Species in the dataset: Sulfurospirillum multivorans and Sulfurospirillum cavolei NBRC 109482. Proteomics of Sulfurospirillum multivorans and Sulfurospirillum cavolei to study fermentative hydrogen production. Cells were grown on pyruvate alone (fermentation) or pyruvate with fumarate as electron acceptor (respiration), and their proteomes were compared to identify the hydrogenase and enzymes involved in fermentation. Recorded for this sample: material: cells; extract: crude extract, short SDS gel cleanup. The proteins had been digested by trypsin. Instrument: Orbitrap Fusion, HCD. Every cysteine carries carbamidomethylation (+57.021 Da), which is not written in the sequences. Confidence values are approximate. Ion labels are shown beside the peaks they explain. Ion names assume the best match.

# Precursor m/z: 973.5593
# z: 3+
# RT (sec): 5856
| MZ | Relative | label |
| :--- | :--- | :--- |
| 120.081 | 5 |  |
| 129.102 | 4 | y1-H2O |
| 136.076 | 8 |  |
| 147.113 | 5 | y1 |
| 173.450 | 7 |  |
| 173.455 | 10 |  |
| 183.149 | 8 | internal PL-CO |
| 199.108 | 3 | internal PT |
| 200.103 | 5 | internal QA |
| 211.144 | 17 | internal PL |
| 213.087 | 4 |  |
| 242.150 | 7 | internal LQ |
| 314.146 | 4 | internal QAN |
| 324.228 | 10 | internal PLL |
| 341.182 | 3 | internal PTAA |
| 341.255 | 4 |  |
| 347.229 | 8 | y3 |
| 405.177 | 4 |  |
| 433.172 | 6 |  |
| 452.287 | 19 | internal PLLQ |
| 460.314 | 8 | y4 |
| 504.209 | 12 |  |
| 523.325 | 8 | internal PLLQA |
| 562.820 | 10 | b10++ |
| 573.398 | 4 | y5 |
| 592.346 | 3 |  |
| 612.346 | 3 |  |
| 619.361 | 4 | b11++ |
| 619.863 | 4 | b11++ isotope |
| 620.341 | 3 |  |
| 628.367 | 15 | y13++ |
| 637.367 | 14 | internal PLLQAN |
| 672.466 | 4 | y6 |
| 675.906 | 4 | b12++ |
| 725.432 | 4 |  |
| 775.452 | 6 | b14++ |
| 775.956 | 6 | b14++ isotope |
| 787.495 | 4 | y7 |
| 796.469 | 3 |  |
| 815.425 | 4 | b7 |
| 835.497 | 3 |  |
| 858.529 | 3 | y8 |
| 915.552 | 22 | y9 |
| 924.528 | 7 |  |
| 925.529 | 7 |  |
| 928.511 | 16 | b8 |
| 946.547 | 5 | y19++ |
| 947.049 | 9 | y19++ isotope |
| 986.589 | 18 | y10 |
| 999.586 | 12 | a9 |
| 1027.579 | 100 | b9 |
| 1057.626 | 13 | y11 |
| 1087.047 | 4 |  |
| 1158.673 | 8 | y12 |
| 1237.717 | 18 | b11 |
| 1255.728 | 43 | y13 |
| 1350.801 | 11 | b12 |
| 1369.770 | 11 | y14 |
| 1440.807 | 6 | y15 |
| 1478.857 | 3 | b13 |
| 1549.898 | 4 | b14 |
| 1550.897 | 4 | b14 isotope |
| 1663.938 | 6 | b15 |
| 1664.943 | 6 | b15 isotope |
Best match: STEIRDLLVPLLQANPTAAGADVILSLK, 0.99
Modified residues: none | Molecular formula: C130H224N34O41 | Cleavages seen: 20 of 27 | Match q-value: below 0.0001 | Protein's organism: Sulfurospirillum multivorans